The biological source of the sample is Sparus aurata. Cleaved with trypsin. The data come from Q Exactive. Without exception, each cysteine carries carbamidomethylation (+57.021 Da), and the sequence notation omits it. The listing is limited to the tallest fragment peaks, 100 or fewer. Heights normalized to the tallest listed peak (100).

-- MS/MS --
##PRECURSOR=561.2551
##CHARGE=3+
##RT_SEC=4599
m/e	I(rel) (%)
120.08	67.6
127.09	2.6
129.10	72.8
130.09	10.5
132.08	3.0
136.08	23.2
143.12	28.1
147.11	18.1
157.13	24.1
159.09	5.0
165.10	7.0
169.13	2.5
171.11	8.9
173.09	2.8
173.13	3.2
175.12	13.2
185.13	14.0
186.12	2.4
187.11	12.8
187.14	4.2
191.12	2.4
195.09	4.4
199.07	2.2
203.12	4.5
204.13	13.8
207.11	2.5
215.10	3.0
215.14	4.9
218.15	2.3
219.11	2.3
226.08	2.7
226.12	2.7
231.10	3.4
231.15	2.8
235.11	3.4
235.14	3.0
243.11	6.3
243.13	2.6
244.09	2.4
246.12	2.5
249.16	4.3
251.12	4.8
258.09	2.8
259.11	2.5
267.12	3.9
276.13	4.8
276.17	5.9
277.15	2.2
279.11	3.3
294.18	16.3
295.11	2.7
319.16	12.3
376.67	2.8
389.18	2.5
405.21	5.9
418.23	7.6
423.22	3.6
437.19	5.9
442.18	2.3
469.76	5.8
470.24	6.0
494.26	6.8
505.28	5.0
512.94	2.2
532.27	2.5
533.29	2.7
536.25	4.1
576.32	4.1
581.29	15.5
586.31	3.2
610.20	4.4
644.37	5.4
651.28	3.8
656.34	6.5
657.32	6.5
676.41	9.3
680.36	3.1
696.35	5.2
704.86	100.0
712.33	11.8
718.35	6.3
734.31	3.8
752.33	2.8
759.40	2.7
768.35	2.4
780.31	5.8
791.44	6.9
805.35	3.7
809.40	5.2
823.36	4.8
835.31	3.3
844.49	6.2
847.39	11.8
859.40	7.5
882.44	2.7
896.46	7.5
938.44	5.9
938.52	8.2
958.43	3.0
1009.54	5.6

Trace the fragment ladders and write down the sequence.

The precursor ion (m/z 561.2551, charge 3+) has a neutral mass of 1680.743 Da.

We read the y series from the C-terminus, starting from water plus a proton (19.018):
y1 147.11: +128.09 = K
y2 204.13: +57.02 = G
y3 319.16: +115.03 = D
y4 418.23: +99.07 = V
y5 581.29: +163.06 = Y
y6 712.33: +131.04 = M
y7 859.40: +147.07 = F
From: last y ion; to: whole peptide (MH+); difference: 822.35 = a gap (residues unknown)

b ions: N-terminus first, starting mass one proton (1.007):
b2 195.09: +194.08 = a gap (could be G + H, in either order)
b4 437.19: +242.10 = a gap (could be N + Q, in either order)
b5 536.25: +99.06 = V
b6 651.28: +115.03 = D
b7 752.33: +101.05 = T

Joining the ladders at b 752.33 and y 859.40: 71.03 = A

These singly charged ions give only part of the sequence: [194.08][242.10]VDTAFMYVDGK.

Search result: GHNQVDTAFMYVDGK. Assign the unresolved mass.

194.08 Da is GH, whose residues add up to 194.080.
242.10 Da is NQ, whose residues add up to 242.102.
Total: 1680.757 Da calculated, 1680.743 Da from the precursor.

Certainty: 0.90
Peak annotations:
120.08  immonium F
129.10  y1-18
130.09  y1-17
136.08  immonium Y
147.11  y1
186.12  y2-18
187.11  y2-17
195.09  b2
204.13  y2
319.16  y3
376.67  b7^2+
418.23  y4
437.19  b4
442.18  int(FMY)
536.25  b5
581.29  y5
651.28  b6
712.33  y6
734.31  b7-18
752.33  b7
805.35  b8-18
859.40  y7